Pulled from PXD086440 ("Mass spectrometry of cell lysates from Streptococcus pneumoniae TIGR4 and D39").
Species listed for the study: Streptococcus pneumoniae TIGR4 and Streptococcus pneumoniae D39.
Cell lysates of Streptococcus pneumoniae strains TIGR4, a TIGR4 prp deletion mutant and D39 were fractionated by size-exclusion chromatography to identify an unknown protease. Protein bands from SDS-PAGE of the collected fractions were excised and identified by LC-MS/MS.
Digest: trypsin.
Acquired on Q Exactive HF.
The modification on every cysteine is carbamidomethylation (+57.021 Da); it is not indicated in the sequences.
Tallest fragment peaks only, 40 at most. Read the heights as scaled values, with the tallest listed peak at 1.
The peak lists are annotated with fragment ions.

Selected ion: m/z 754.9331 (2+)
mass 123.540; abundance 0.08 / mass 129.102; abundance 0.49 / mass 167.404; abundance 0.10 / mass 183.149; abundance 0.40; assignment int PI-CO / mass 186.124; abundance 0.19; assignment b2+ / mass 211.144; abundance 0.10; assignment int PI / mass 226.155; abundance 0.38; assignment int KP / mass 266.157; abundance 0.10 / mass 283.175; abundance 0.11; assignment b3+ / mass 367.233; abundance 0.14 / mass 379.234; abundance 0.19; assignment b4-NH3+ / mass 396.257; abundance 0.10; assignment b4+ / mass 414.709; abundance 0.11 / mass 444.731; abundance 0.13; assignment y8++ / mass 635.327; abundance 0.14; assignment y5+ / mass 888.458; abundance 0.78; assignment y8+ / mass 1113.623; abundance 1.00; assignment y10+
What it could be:
  GKPIPKPGVPESFR (very likely)
Modifications: none
Error: +0.4 ppm
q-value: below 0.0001
From protein: DNA-directed RNA polymerase subunit beta (rpoB, Q04IK6)
Position in protein: 1112-1125
Protein's organism: Streptococcus pneumoniae
Precursor neutral mass: 1507.852 Da
Stretches of unproven order: G1-K2, P5-K6, P7-V9, P10-R14